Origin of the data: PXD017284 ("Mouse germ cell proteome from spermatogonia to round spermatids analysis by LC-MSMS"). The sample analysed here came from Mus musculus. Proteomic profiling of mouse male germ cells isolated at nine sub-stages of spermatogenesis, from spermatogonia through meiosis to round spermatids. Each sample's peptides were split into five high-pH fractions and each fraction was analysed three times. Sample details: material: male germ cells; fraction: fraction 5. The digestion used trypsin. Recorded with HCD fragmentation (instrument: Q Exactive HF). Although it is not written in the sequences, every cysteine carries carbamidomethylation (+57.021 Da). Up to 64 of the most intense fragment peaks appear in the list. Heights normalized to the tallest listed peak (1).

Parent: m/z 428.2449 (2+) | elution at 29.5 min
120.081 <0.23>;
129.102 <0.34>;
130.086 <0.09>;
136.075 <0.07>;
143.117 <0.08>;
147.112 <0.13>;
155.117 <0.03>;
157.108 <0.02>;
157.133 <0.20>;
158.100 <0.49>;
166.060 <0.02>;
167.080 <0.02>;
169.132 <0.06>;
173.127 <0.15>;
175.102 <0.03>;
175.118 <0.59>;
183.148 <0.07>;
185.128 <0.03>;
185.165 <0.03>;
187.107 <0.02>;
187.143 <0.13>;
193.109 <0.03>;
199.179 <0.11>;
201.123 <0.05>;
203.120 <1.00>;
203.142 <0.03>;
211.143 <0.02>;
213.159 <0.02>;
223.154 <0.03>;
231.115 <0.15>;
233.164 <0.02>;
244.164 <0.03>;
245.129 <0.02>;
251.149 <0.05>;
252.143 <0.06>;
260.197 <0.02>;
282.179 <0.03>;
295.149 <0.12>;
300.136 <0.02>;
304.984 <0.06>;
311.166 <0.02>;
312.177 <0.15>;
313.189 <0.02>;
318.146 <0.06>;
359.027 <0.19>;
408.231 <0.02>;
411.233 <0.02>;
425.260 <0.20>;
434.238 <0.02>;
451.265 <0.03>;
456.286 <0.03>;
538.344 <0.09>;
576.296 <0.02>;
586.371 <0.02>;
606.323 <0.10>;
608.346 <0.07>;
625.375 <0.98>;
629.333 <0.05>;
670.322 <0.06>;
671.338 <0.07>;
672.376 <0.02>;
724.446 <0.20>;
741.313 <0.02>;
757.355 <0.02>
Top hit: MVSIIHR
Match probability: 99%
PTMs: none; Elemental formula: C37H66N12O9S; Monoisotopic mass: 854.4796 Da; Mass error: -5.1 ppm; Intensity explained: 56%
Marked peaks: 203.120: a2 | 625.375: y5 | 175.118: y1 | 425.260: y3 | 724.446: y6 | 312.177: y2 | 231.115: b2 | 173.127: internal SI-CO | 295.149: y2-NH3 | 538.344: y4 | 608.346: y5-NH3 | 318.146: b3 | 251.149: internal IH | 201.123: internal SI | 451.265: internal SIIH | 223.154: internal IH-CO | 187.107: internal VS | 300.136: b3-H2O | 408.231: y3-NH3 | 313.189: y5++ | 157.108: y1-H2O